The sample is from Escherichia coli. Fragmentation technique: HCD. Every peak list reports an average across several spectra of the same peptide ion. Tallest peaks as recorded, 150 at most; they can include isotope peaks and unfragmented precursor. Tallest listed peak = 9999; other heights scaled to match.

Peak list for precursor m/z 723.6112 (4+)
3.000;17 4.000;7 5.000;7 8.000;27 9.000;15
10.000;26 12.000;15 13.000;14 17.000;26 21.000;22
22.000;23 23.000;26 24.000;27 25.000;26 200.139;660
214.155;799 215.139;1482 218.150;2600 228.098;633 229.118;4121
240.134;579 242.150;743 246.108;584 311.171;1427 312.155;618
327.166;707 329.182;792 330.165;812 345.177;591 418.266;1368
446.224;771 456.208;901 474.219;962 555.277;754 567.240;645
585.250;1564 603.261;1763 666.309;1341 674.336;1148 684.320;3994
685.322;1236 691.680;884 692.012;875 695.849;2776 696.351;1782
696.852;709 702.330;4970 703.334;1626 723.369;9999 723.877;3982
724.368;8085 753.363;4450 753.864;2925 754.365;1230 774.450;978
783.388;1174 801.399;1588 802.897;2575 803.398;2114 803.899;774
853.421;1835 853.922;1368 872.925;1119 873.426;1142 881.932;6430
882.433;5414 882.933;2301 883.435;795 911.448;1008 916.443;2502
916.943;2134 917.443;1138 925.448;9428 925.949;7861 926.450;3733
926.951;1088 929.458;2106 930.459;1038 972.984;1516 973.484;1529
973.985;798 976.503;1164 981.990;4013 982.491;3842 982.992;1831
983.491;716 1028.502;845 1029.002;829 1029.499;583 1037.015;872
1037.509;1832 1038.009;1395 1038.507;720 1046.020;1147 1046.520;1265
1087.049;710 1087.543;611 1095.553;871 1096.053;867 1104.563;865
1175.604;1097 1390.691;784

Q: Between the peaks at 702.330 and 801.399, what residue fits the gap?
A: Difference 99.069, in line with valine (V) (residue mass 99.068).

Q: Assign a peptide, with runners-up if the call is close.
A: VETTDGVVQLSGTVDSQAQSDRAESIAK, 99%

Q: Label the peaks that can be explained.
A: 218.150: y2; 418.266: y4; 774.450: y7; 976.503: y9; 1104.563: y10; 1175.604: y11; 1390.691: y13; 695.849: y13 2+; 753.363: y14 2+; 802.897: y15 2+; 853.421: y16 2+; 881.932: y17 2+; 925.448: y18 2+; 981.990: y19 2+; 1046.020: y20 2+; 1095.553: y21 2+; 229.118: b2; 330.165: b3; 603.261: b6; 702.330: b7; 801.399: b8; 929.458: b9; 200.139: y2-H2O; 872.925: y17-H2O 2+; 916.443: y18-H2O 2+; 972.984: y19-H2O 2+; 1037.015: y20-H2O 2+; 1037.509: y20-NH3 2+; 1087.049: y21-NH3 2+; 312.155: b3-H2O; 585.250: b6-H2O; 684.320: b7-H2O; 783.388: b8-H2O; 911.448: b9-H2O; 674.336: a7; 214.155: int(QL-CO); 228.098: int(SGT-H2O); 242.150: int(QL); 246.108: int(SGT); 311.171: int(QLS-H2O); 329.182: int(QLS); 345.177: int(SGTV); 685.322: b7-H2O M+1; 696.351: y13 2+ M+1; 696.852: y13 2+ M+2; 703.334: b7 M+1; 753.864: y14 2+ M+1; 754.365: y14 2+ M+2; 803.398: y15 2+ M+1; 803.899: y15 2+ M+2; 853.922: y16 2+ M+1; 873.426: y17-H2O 2+ M+1; 882.433: y17 2+ M+1; 882.933: y17 2+ M+2; 883.435: y17 2+ M+3; 916.943: y18-H2O 2+ M+1; 917.443: y18-H2O 2+ M+2; 925.949: y18 2+ M+1; 926.450: y18 2+ M+2; 926.951: y18 2+ M+3; 930.459: b9 M+1; 973.484: y19-H2O 2+ M+1; 973.985: y19-H2O 2+ M+2; 982.491: y19 2+ M+1; 982.992: y19 2+ M+2; 983.491: y19 2+ M+3; 1038.009: y20-NH3 2+ M+1; 1038.507: y20-NH3 2+ M+2; 1046.520: y20 2+ M+1; 1087.543: y21-NH3 2+ M+1; 1096.053: y21 2+ M+1

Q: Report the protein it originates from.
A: Osmotically-inducible protein Y (osmY, P0AFH8), residues 159 to 186.

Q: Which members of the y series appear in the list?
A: y2, y4, y7, y9, y10, y11, y13, y14, y15, y16, y17, y18, y19, y20 and y21.

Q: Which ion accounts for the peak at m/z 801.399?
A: Ion b8 is the peak at m/z 801.399: the first 8 residues (VETTDGVV), charge 1+.

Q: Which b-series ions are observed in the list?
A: b2, b3, b6, b7, b8 and b9.